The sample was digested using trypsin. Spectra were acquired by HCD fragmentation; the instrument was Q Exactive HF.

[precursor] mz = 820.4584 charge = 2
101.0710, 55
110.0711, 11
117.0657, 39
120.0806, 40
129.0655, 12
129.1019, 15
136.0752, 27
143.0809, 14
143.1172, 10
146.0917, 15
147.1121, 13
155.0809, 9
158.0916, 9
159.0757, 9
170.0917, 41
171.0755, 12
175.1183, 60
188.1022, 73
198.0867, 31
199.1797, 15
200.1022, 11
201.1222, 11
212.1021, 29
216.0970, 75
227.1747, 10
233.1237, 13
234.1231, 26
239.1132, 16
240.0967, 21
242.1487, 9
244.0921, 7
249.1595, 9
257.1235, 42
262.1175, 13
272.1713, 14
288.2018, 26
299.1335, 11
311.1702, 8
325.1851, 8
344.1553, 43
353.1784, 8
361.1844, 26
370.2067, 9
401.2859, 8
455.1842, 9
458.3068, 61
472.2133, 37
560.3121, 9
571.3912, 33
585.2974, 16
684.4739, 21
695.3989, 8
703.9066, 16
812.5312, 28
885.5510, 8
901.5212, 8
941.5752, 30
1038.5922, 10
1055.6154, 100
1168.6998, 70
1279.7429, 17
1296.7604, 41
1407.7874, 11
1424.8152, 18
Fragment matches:
y1	175.1183
y2	288.2018
y3	401.2859
y4	458.3068
y5	571.3912
y6	684.4739
y7	812.5312
y8	941.5752
y9	1055.6154
y10	1168.6998
y11	1296.7604
y12	1424.8152
b2	216.0970
b3	344.1553
b4	472.2133
b5	585.2974
y1-NH3	158.0916
y9-NH3	1038.5922
y11-NH3	1279.7429
y12-NH3	1407.7874
y12-H2O++	703.9066
b2-H2O	198.0867
b4-NH3	455.1842
a1	117.0657
a2	188.1022
internal-LL-CO	199.1797
internal-AQ	200.1022
internal-LL	227.1747
internal-QL	242.1487
internal-NE	244.0921
internal-QQ	257.1235
internal-QQL	370.2067
imm. Q	101.0710
Proposed sequence: [Carbamidomethyl]-SAQQLNEQLLGLLR
Estimated confidence: 75%
Alternative assignments: anything else (prob. 25%)
Neutral mass: 1638.902 Da